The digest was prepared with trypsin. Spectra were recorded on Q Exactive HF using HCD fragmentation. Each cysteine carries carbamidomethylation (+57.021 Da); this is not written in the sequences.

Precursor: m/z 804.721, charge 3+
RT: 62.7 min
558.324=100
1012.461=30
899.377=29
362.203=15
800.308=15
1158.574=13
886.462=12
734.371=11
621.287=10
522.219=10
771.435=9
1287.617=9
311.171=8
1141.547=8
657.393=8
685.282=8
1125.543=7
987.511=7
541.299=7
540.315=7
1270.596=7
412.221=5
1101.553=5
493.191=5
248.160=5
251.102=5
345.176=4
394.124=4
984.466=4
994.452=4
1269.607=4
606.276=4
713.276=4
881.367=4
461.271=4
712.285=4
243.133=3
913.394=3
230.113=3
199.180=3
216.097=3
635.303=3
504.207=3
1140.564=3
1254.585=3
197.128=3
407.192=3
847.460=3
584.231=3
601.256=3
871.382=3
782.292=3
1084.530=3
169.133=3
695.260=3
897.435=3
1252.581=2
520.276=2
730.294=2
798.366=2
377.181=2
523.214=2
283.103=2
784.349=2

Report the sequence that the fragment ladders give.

For the precursor at m/z 804.721 in charge state 3+, the neutral mass is 2411.141 Da.

The y series is read from the C-terminus and starts from water plus a proton (19.018):
y2 248.160: +229.142 = a gap that fits K + T (order open)
y3 362.203: +114.043 = N
y4 461.271: +99.068 = V
y5 558.324: +97.053 = P
y6 657.393: +99.069 = V
y7 771.435: +114.042 = N
y8 886.462: +115.027 = D
y9 987.511: +101.049 = T
y10 1101.553: +114.042 = N
y11 1158.574: +57.021 = G
y12 1287.617: +129.043 = E
Step from the final y ion to the whole peptide (MH+): 1124.53 = a gap, not read here

b ladder, read from the N-terminal end, beginning with a proton (1.007):
b? 407.192: +406.185 = a gap, not read here
b? 522.219: +115.027 = D
b? 685.282: +163.063 = Y
b? 800.308: +115.026 = D
b? 899.377: +99.069 = V
b? 1012.461: +113.084 = L/I
b? 1125.543: +113.082 = L/I
b? 1254.585: +129.042 = E

Partial sequence: [406.185 Da]DYDVLLEGNTDNVPVN[229.142 Da]. Any L could be I.

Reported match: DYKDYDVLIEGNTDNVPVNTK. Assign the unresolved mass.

Gap 406.185 -> DYK (406.185)
Gap 229.142 -> TK (229.143)
Total: 2411.149 Da calculated, 2411.141 Da from the precursor.

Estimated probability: 99%
Annotated peaks:
y2 248.160
y3 362.203
y4 461.271
y5 558.324
y6 657.393
y7 771.435
y8 886.462
y9 987.511
y10 1101.553
y11 1158.574
y12 1287.617
b3 407.192
b4 522.219
b5 685.282
b6 800.308
b7 899.377
b8 1012.461
b9 1125.543
b10 1254.585
y3-NH3 345.176
y5-H2O 540.315
y5-NH3 541.299
y10-NH3 1084.530
y11-H2O 1140.564
y11-NH3 1141.547
y12-H2O 1269.607
y12-NH3 1270.596
y12-H2O^2 635.303
b4-H2O 504.207
b6-H2O 782.292
b7-H2O 881.367
b8-H2O 994.452
a2 251.102
a7 871.382
a8 984.466
VP-CO internal 169.133
VP internal 197.128
NT internal 216.097
IE internal 243.133
NVP internal 311.171
DYD internal 394.124
PVNT internal 412.221
DYDV internal 493.191